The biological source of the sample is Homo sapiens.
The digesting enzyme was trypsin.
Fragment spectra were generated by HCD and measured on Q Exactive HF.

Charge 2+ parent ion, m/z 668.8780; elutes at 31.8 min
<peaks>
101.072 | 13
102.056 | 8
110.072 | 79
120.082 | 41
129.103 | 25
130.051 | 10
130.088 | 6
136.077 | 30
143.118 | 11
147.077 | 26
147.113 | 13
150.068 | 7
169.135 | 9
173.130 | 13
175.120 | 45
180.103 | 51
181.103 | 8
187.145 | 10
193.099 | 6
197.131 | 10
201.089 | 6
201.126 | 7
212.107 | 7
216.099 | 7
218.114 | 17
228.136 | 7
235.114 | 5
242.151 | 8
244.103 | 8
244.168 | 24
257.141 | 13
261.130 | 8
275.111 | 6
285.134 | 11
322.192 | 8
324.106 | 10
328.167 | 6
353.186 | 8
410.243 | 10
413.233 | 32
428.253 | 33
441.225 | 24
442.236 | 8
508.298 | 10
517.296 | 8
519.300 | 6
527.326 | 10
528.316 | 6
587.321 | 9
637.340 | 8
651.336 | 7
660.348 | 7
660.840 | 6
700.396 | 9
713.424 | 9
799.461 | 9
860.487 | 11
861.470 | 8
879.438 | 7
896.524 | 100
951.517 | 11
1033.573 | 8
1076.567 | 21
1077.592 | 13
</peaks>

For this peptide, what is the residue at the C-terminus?
R, that is, arginine.

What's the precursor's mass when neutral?
The neutral mass is 1335.741 Da, from (m/z − 1.00728) × 2.

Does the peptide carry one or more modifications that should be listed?
None.

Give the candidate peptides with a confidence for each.
GVFHPVIISPDR
Match confidence: 0.99

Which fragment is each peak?
110.07 -> immonium H, 120.08 -> immonium F, 129.10 -> a2, 175.12 -> y1, 413.23 -> a4, 441.23 -> b4, 517.30 -> y9^2, 587.32 -> y5, 637.34 -> b6, 660.35 -> precursor-NH3^2, 700.40 -> y6, 799.46 -> y7, 896.52 -> y8, 1033.57 -> y9

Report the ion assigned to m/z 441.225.
For m/z 441.225, the assignment is b4: the first 4 residues (GVFH), charge 1+.

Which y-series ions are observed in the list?
y1, y5, y6, y7, y8 and y9.

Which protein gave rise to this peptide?
Aldehyde oxidase (AOX1, Q06278), residues 279 to 290.